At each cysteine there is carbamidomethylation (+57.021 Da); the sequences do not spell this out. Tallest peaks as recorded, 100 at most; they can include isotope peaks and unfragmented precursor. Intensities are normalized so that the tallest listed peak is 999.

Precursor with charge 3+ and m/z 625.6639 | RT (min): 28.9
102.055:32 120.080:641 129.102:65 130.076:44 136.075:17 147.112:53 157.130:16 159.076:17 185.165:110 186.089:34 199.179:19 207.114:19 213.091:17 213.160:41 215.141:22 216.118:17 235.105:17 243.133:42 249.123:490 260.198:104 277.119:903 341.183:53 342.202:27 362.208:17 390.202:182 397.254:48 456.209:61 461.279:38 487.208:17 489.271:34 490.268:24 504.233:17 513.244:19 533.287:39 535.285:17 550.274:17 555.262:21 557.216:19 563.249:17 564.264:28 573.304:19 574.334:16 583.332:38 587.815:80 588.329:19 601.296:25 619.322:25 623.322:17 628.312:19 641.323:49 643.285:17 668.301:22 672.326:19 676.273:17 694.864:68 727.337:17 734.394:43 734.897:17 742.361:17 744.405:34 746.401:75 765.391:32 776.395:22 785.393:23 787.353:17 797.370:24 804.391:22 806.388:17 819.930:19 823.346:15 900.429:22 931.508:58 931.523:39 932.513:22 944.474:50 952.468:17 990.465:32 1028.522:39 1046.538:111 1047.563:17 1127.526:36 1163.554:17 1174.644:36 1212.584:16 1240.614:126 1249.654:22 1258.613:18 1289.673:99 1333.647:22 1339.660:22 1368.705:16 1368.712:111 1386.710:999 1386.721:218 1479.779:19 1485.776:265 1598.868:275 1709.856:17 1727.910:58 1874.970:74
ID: FEIVPDKDGKYWHIK, very high
Chemical formula: C90H131N21O23
Monoisotopic mass: 1873.9727 Da
Precursor error: -1.5 ppm
Intensity explained: 64%
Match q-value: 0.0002
Order not shown by the fragments: G9-K10
Ions assigned: imm. E (102.055) | imm. F (120.080) | y1-H2O (129.102) | imm. Y (136.075) | y1 (147.112) | internal IV-CO (185.165) | internal IV (213.160) | internal EI (243.133) | a2 (249.123) | y2 (260.198) | b2 (277.119) | internal PDK (341.183) | internal EIV (342.202) | a3 (362.208) | b3 (390.202) | y3 (397.254) | internal PDKD (456.209) | a4 (461.279) | internal YWH (487.208) | b4 (489.271) | y4 (583.332) | y9²⁺ (587.815) | internal PDKDGK (641.323) | y12-H2O²⁺ (734.394) | y12-H2O²⁺ 13C (734.897) | y5 (746.401) | y7 (931.508) | y7 13C (932.513) | b8 (944.474) | y8-H2O (1028.522) | y8 (1046.538) | y9 (1174.644) | y10 (1289.673) | y11-H2O (1368.705) | y11 (1386.721) | y12 (1485.776) | y13 (1598.868) | y14 (1727.910) | parent (1874.970)

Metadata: Species: Cucumis melo var. momordica. The study characterises the proteome of extracellular vesicles isolated from melon phloem sap and asks how it changes in response to aphid infestation. Vesicle samples from aphid-infested and non-infested plants were analysed; each run holds two pooled samples, with two runs per condition. Recorded for this sample: material: phloem sap extracellular vesicles. The protein sample was treated with trypsin for digestion. Data acquired on TripleTOF 5600.